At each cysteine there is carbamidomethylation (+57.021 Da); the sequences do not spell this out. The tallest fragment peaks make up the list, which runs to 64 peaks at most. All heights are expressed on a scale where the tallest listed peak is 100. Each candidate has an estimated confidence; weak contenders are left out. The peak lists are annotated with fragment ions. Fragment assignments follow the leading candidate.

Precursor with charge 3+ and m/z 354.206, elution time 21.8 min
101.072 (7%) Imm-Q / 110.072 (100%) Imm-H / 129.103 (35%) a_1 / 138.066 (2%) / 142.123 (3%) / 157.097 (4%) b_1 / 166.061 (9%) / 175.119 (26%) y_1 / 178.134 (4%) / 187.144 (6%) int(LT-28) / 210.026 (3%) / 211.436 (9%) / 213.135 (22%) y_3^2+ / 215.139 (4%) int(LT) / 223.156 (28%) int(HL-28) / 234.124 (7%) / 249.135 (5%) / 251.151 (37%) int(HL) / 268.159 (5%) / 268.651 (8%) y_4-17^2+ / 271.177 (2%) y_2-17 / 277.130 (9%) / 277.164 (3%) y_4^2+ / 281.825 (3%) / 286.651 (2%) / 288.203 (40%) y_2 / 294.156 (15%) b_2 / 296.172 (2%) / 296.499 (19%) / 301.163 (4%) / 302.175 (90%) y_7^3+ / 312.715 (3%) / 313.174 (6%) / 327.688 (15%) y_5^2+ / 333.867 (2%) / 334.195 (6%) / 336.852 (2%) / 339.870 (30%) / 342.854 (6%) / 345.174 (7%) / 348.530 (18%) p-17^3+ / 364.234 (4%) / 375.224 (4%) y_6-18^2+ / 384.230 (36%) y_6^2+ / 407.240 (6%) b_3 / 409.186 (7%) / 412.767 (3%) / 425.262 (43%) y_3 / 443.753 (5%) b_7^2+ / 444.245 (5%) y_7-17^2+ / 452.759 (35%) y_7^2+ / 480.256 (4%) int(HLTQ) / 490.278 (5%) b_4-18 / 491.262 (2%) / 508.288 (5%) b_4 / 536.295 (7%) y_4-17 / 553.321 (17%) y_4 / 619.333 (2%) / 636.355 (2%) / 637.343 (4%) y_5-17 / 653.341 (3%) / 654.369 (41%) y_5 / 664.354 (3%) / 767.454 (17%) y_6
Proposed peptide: (+43.01)-LHLTQHLR
Reliability: fairly confident, 90%
Could also be: (+43.01)-IHLTQHLR (doubtful, 10%)
The sequence fits with Ile and with Leu.
Chemical formula: C46H77N17O12 | Explained intensity: 80% | Backbone bonds with an ion: 7 of 7 | Order taken from the database: none

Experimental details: The origin of the sample is Homo sapiens. Conditions of this sample: strain: U2OS; material: cells; method: Q Exactive HF; fraction: F6. Protease for the digest: trypsin. The data were collected using HCD fragmentation.